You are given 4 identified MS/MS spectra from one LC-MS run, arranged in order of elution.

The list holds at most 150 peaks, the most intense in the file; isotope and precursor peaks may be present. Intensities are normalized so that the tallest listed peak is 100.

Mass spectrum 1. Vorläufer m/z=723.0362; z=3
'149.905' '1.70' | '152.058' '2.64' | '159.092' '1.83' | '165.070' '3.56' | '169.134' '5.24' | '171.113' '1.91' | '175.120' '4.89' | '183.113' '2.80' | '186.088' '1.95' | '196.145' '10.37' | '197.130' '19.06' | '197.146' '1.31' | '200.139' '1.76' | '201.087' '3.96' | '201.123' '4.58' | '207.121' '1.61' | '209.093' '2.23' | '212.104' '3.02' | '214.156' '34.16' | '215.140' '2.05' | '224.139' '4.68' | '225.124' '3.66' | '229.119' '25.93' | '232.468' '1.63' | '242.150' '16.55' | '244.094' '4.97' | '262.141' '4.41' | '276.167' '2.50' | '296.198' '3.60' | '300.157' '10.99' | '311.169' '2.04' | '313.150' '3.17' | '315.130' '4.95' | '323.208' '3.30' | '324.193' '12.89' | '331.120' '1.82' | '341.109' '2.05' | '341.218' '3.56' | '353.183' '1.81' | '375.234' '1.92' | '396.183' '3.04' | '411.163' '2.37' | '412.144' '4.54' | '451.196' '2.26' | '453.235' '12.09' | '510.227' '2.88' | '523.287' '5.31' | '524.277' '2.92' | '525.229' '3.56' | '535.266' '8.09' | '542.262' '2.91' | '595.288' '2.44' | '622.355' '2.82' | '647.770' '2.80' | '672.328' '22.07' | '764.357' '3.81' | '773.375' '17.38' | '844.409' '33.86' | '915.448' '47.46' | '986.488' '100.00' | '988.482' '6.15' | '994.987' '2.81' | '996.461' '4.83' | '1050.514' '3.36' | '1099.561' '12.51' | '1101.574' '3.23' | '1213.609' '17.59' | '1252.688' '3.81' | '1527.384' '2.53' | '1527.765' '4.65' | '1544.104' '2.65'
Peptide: QIVEAVGGAENIAAATHC(cam)VTR - 0.99
Assignments: 175.120: y1, 276.167: y2, 375.234: y3, 535.266: y4, 672.328: y5, 773.375: y6, 844.409: y7, 915.448: y8, 986.488: y9, 1099.561: y10, 1213.609: y11, 242.150: b2, 341.218: b3, 224.139: b2-H2O, 225.124: b2-NH3, 323.208: b3-H2O, 324.193: b3-NH3, 453.235: b4-NH3, 523.287: b5-H2O, 524.277: b5-NH3, 622.355: b6-H2O, 1050.514: b11-H2O, 988.482: b20-NH3++, 214.156: a2, 171.113: internal AV, 183.113: internal VT-H2O, 186.088: internal GGA, 201.087: internal EA, 201.123: internal VT, 229.119: internal VE, 244.094: internal EN, 300.157: internal VEA, 315.130: internal AEN

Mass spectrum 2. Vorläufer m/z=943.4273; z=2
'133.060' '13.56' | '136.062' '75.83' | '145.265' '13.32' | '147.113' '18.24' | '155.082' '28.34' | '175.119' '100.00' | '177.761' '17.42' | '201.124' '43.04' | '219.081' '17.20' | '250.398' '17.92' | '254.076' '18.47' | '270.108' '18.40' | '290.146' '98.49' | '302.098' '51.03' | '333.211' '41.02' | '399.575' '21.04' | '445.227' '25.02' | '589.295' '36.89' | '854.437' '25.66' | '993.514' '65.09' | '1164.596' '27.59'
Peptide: GEDLTDFDKFEALDDR - 0.90
Assignments: 175.119: y1, 290.146: y2, 589.295: y5, 302.098: b3

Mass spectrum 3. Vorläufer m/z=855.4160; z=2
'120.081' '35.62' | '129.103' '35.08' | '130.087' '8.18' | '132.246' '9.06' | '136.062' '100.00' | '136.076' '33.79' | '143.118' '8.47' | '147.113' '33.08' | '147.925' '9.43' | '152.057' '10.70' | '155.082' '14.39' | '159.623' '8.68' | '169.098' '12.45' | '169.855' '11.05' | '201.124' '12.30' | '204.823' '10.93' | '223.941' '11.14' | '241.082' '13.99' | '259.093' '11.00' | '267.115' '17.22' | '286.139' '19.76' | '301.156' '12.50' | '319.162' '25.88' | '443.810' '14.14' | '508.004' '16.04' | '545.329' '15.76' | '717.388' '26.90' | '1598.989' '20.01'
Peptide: EETSTGFQLGDLIGDK - 0.90
Assignments: 147.113: y1, 319.162: y3, 545.329: y5, 259.093: b2, 129.103: y1-H2O, 130.087: y1-NH3, 241.082: b2-H2O, 286.139: internal LGD, 120.081: imm F

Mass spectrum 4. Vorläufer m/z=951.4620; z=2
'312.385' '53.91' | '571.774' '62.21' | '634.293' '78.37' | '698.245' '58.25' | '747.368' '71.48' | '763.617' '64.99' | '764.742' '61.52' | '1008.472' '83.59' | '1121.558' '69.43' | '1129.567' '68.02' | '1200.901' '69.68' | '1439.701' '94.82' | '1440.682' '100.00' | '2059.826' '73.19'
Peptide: (pyro)-QITHGNFINFLESENR - 0.90
Assignments: 747.368: y6, 1121.558: y9, 1439.701: y12, 634.293: b6, 1008.472: b9

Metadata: Sample details: organism: Bacillus sp. Digest: trypsin.